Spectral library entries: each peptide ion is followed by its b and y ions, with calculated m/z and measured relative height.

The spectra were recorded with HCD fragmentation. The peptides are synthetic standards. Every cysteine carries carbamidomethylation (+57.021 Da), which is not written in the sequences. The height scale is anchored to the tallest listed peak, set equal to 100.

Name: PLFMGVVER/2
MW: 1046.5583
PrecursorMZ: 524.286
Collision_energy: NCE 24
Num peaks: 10
175.119 2 y1+
211.144 43 b2+
358.213 20 b3+
403.230 5 y3+
489.253 7 b4+
502.298 5 y4+
559.320 30 y5+
690.360 30 y6+
837.429 100 y7+
950.513 18 y8+

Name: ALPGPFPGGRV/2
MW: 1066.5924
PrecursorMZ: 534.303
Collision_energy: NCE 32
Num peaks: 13
185.128 5 b2+
243.145 7 y5++
316.679 3 y6++
365.206 31 y7++
388.230 4 y4+
393.716 9 y8++
442.243 98 y9++
485.283 100 y5+
498.785 2 y10++
632.352 10 y6+
729.404 20 y7+
786.426 35 y8+
883.478 21 y9+

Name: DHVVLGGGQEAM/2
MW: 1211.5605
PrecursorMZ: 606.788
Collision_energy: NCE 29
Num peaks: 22
150.058 95 y1+
221.095 80 y2+
253.093 28 b2+
339.682 9 b7++
350.138 9 y3+
352.162 58 b3+
368.193 30 b8++
432.222 44 b9++
451.230 90 b4+
478.197 2 y4+
496.743 100 b10++
532.262 8 b11++
535.218 1 y5+
564.314 81 b5+
621.336 36 b6+
649.261 6 y7+
678.357 44 b7+
735.378 40 b8+
762.345 9 y8+
863.437 72 b9+
992.480 71 b10+
1063.517 28 b11+

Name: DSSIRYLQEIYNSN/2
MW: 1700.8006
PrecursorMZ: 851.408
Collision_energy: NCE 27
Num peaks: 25
133.061 14 y1+
203.066 15 b2+
220.093 56 y2+
290.098 2 b3+
334.136 36 y3+
482.248 5 b8++
497.199 35 y4+
546.770 34 b9++
559.283 12 b5+
603.312 12 b10++
610.283 8 y5+
684.843 5 b11++
722.347 7 b6+
739.326 3 y6+
741.865 2 b12++
785.381 22 b13++
835.431 26 b7+
867.384 3 y7+
963.489 31 b8+
1092.532 63 b9+
1205.616 100 b10+
1299.633 4 y10+
1368.679 54 b11+
1482.722 21 b12+
1569.754 1 b13+

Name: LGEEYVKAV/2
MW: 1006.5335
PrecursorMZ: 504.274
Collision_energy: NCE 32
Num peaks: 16
118.086 24 y1+
171.113 61 b2+
189.123 22 y2+
290.179 6 y5++
300.155 25 b3+
317.218 100 y3+
416.287 31 y4+
429.198 8 b4+
579.350 25 y5+
592.261 6 b5+
691.330 6 b6+
708.393 24 y6+
819.425 5 b7+
837.435 14 y7+
890.462 9 b8+
894.457 77 y8+

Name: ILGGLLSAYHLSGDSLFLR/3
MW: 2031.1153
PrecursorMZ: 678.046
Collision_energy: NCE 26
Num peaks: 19
227.175 13 b2+
284.197 2 b3+
341.218 5 b4+
454.302 3 b5+
572.809 2 y10++
635.388 3 y5+
654.341 1 y11++
689.859 2 y12++
733.375 12 y13++
789.917 15 y14++
807.436 3 y7+
846.459 3 y15++
874.970 5 y16++
894.468 10 y8+
903.481 100 y17++
960.023 21 y18++
1007.552 5 y9+
1144.611 5 y10+
1307.674 3 y11+

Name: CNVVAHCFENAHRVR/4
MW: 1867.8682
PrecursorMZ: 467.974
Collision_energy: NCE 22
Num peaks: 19
175.119 2 y1+
275.081 21 b2+
341.160 10 b6++
374.149 12 b3+
376.717 7 y6++
396.861 2 y9+++
421.176 3 b7++
441.239 6 y7++
442.548 21 y10+++
466.227 89 y11+++
499.249 87 y12+++
514.773 20 y8++
532.272 100 y13+++
544.255 5 b5+
570.286 44 y14+++
594.788 45 y9++
663.318 12 y10++
698.836 18 y11++
748.370 10 y12++

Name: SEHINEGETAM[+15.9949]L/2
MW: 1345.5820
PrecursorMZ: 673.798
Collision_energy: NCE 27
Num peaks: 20
132.102 5 y1+
279.137 100 y2+
350.174 16 y3+
354.141 19 b3+
448.691 5 b8++
451.222 10 y4+
467.225 18 b4+
499.215 21 b9++
534.733 31 b10++
581.268 12 b5+
608.251 33 b11++
637.286 3 y6+
710.310 25 b6+
766.329 2 y7+
767.332 11 b7+
880.372 3 y8+
896.374 45 b8+
997.422 33 b9+
1068.459 80 b10+
1215.495 16 b11+

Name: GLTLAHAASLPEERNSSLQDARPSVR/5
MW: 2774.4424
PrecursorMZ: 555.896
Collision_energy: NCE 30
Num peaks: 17
171.113 19 b2+
175.119 10 y1+
272.160 4 b3+
343.209 100 y6++
458.272 6 y4+
495.934 4 y13+++
538.948 25 y14+++
581.963 7 y15+++
608.326 6 y11++
614.314 89 y16+++
665.347 6 y12++
681.019 36 y18+++
704.698 54 y19+++
728.377 72 y20+++
774.063 21 y21+++
797.742 15 y22+++
822.447 4 b9+